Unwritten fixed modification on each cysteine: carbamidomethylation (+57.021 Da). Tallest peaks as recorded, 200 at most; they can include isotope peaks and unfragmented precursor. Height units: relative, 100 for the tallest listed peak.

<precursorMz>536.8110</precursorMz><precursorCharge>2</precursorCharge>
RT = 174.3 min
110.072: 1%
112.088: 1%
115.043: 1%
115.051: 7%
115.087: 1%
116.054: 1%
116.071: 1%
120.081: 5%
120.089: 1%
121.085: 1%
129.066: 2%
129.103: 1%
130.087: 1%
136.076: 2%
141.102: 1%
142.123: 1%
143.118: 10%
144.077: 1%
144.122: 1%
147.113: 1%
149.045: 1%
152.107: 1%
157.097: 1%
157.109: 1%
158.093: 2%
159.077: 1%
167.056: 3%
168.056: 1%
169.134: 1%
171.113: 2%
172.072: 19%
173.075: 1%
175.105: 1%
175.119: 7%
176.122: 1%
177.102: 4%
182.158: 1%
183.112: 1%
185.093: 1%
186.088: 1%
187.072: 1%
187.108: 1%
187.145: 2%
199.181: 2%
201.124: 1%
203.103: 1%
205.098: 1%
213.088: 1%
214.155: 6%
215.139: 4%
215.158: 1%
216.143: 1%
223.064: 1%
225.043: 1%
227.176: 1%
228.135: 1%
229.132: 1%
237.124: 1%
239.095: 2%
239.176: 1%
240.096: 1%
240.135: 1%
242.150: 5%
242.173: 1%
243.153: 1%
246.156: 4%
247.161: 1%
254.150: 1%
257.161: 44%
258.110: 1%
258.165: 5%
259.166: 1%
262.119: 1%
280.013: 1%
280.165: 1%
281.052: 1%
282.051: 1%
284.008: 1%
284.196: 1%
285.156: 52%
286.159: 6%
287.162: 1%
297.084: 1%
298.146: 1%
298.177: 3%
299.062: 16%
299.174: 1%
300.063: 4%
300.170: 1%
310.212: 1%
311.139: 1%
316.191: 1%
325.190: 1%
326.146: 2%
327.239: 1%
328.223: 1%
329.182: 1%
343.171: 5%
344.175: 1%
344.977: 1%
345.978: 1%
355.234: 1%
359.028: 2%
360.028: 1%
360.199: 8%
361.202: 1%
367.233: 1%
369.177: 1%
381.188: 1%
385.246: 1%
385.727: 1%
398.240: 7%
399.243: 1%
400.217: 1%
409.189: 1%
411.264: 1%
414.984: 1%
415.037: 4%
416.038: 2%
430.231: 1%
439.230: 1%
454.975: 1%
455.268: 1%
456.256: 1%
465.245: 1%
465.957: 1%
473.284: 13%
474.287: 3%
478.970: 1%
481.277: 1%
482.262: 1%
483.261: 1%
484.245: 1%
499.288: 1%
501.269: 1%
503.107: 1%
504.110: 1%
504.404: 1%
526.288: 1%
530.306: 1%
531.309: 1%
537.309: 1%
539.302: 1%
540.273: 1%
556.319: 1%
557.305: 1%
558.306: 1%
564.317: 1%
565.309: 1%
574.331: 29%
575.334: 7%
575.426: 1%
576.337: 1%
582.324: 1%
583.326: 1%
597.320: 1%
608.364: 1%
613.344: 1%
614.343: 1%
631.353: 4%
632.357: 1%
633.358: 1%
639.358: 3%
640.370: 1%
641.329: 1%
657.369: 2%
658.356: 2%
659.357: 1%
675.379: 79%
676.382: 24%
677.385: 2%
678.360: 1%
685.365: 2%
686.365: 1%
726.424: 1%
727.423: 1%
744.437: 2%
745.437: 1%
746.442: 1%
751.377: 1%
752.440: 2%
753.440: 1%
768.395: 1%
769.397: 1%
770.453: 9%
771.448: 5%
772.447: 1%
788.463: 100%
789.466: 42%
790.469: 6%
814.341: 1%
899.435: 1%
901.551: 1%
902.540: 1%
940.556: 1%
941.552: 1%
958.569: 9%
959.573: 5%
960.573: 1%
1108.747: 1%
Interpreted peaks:
mz,ion
175.119,y1
246.156,y2
360.199,y3
473.284,y4
574.331,y5
675.379,y6
788.463,y7
901.551,y8
958.569,y9
115.051,b1
172.072,b2
285.156,b3
398.240,b4
499.288,b5
157.109,y1-H2O
158.093,y1-NH3
229.132,y2-NH3
343.171,y3-NH3
456.256,y4-NH3
556.319,y5-H2O
557.305,y5-NH3
657.369,y6-H2O
658.356,y6-NH3
770.453,y7-H2O
385.727,y7-H2O++
940.556,y9-H2O
481.277,b5-H2O
582.324,b6-H2O
144.077,a2
257.161,a3
143.118,internal GI-CO
171.113,internal GI
185.093,internal TT-H2O
186.088,internal NA
187.145,internal LT-CO
199.181,internal IL-CO
203.103,internal TT
215.139,internal LT
227.176,internal IL
228.135,internal LN
284.196,internal GIL
299.174,internal LNA
310.212,internal ILT-H2O
328.223,internal ILT
329.182,internal TLN
385.246,internal GILT
400.217,internal TLNA
430.231,internal TTLN
112.088,imm R-NH3
116.054,b1 isotope
144.122,internal GI-CO isotope
173.075,b2 isotope
176.122,y1 isotope
216.143,internal LT isotope
247.161,y2 isotope
258.165,a3 isotope
259.166,a3 2nd isotope
286.159,b3 isotope
287.162,b3 2nd isotope
344.175,y3-NH3 isotope
361.202,y3 isotope
399.243,b4 isotope
474.287,y4 isotope
558.306,y5-NH3 isotope
575.334,y5 isotope
576.337,y5 2nd isotope
583.326,b6-H2O isotope
659.357,y6-NH3 isotope
676.382,y6 isotope
677.385,y6 2nd isotope
789.466,y7 isotope
790.469,y7 2nd isotope
959.573,y9 isotope
960.573,y9 2nd isotope
Proposed peptides:
1) [+43.0058]-AGILTTLNAR | secure, 99%
PTMs: carbamylation on the N-terminus
Monoisotopic mass: 1071.6037 Da
Share of listed intensity explained: 81%
Bonds covered: 9 of 9
Protein: DNA replication licensing factor MCM7 (MCM7, P33993)
Position in protein: 472-481
Precursor neutral mass: 1071.607 Da
Order not shown by the fragments: none

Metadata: The sample was taken from Homo sapiens. Digested with trypsin. Fragmentation: HCD.